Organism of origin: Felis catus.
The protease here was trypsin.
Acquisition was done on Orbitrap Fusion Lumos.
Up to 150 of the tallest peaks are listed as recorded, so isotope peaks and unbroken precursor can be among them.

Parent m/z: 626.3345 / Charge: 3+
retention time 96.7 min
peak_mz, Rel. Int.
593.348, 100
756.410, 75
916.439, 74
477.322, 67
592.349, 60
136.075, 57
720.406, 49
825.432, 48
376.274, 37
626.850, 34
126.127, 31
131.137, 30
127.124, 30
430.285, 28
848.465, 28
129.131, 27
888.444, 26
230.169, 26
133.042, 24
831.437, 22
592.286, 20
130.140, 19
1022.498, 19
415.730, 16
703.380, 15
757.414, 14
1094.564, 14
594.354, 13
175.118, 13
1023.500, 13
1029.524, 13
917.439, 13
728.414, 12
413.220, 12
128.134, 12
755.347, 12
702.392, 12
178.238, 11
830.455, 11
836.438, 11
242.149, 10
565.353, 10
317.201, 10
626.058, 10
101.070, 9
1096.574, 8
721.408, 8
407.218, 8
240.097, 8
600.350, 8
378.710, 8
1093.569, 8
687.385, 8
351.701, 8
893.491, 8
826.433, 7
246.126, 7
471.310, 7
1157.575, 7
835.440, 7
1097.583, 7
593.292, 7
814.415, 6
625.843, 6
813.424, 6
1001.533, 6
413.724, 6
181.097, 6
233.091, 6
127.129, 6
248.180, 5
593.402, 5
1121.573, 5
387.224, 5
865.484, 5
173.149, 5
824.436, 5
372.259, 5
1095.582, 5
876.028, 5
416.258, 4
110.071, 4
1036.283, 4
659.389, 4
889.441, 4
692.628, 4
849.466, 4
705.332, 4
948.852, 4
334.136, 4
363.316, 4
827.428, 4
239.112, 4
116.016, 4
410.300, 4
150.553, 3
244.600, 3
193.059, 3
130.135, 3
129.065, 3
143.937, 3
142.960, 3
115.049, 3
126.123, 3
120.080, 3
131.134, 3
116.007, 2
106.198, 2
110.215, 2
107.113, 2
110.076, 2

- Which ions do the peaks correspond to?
  Q immonium 101.070, reporter 126.123, reporter 126.127, reporter 127.124, reporter 127.129, reporter 128.134, reporter 129.131, reporter 130.135, reporter 130.140, reporter 131.134, reporter 131.137, C(cam) immonium 133.042, Y immonium 136.075, whole tag 230.169, internal IQ 242.149, b(1) 317.201, y(4)-H2O++ 351.701, y(1) 376.274, y(5)-H2O++ 415.730, b(2) 430.285, y(2) 477.322, a(3) 565.353, y(3) 592.349, b(3) 593.348, b(3) 13C 594.354, y(4)-H2O 702.392, y(4)-NH3 703.380, y(4) 720.406, y(4) 13C 721.408, a(4) 728.414, b(4) 756.410, b(4) 13C 757.414, y(5)-H2O 830.455, y(5)-NH3 831.437, y(5) 848.465, y(5) 13C 849.466, a(5) 888.444, a(5) 13C 889.441, b(5) 916.439, b(5) 13C 917.439, a(6) 1001.533, b(6) 1029.524, y(7) 1121.573, b(7) 1157.575

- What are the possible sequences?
  1) (tmt)-SLYYC(cam)IQQDTK(tmt), 0.99

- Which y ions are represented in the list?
  y1, y2, y3, y4, y5 and y7.

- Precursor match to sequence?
  The theoretical value, m/z 626.3342, yields a relative error of +0.6 ppm.

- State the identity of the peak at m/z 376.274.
  Assignment for m/z 376.274: y(1), i.e. the last residue (K), charge 1+.